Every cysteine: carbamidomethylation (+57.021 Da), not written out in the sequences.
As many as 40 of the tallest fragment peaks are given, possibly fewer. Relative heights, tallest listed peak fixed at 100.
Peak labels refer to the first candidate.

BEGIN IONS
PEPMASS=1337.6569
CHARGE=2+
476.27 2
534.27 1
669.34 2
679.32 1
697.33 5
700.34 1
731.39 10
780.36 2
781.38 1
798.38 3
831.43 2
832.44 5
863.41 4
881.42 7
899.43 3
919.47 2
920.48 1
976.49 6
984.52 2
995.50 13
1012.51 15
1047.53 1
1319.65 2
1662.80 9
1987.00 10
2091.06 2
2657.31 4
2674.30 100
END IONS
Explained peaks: 476.27 -> y4 | 534.27 -> int(SFWL) | 669.34 -> a5 | 679.32 -> b5-H2O | 697.33 -> b5 | 731.39 -> y7 | 780.36 -> b6-H2O | 798.38 -> b6 | 832.44 -> y8 | 881.42 -> b7-H2O | 899.43 -> b7 | 919.47 -> y9 | 984.52 -> a8 | 1012.51 -> b8 | 1047.53 -> y10 | 1662.80 -> y15 | 2091.06 -> y19 | 2674.30 -> parent
Sequence: YSFWLTTIPEQNFQSTPSADTLK
Certainty: probable, 90%
Also possible: none in contention
Modified residues: none; Chemical formula: C123H180N28O39; Calculated mass: 2673.2962 Da; Share of listed intensity explained: 80%; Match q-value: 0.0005; Neutral mass: 2673.299 Da; Order taken from the database: Y1-W4, P9-F13, P17-A19, D20-K23

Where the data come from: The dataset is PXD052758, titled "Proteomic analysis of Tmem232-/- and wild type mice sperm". Species: Mus musculus. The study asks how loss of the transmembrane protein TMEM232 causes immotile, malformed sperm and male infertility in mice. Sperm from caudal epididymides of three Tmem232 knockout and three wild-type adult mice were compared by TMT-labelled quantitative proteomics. Sample conditions: material: sperm from caudal epididymis; time: 8 weeks old; multiplexed genotypes: Tmem232 knockout and wild type. Protease for the digest: trypsin. Data were collected on timsTOF Pro. Charge deconvolution was applied to those fragments whose charge was readable.